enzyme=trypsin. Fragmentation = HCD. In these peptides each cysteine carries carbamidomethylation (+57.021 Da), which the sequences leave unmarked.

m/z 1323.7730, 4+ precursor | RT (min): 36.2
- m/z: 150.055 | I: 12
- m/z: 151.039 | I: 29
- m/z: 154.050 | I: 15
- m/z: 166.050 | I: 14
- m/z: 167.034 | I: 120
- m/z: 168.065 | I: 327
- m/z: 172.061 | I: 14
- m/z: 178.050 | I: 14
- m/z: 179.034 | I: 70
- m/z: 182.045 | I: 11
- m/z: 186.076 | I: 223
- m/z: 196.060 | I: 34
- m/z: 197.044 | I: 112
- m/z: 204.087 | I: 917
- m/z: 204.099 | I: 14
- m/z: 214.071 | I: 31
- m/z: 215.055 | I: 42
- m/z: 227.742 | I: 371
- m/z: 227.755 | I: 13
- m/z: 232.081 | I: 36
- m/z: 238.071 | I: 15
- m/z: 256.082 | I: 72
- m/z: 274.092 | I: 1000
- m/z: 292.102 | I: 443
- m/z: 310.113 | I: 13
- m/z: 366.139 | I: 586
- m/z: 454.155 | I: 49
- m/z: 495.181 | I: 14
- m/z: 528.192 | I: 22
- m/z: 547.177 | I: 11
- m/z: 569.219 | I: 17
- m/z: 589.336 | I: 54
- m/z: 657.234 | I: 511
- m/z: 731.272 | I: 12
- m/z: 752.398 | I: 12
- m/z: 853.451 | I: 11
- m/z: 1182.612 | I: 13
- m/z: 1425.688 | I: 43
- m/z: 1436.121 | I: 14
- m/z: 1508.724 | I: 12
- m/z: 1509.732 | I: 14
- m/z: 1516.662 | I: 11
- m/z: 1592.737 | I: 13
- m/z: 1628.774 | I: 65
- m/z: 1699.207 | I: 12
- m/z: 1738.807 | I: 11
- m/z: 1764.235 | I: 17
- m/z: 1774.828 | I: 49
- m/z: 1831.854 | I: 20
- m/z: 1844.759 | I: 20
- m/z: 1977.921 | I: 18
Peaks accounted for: oxonium NeuAc-H2O = 274.092, oxonium HexNAc = 204.087, oxonium HexHexNAc = 366.139, oxonium HexHexNAcNeuAc = 657.234, oxonium NeuAc = 292.102, oxonium HexNAc-2H2O = 168.065, oxonium HexNAc-H2O = 186.076, Y1 = 1628.774, y5 = 589.336, Y1+Fuc = 1774.828, Y0 = 1425.688, oxonium Hex2HexNAc = 528.192, Y2 = 1831.854, Y2+Fuc = 1977.921, y10 = 1182.612, y6 = 752.398, y7 = 853.451
Candidate: N[Glycan:HexNAc7Hex7Fuc1NeuAc4]ESLETYPLTMK
Conf.: 90%
Modified residues: an N-glycan of composition HexNAc7Hex7Fuc1NeuAc4 on N1
Calculated mass: 5291.0507 Da
Bond coverage: 4 of 11
Observed mass: 5291.063 Da
Order not fixed by the main ion series: N1-E2, S3-E5, P8-K12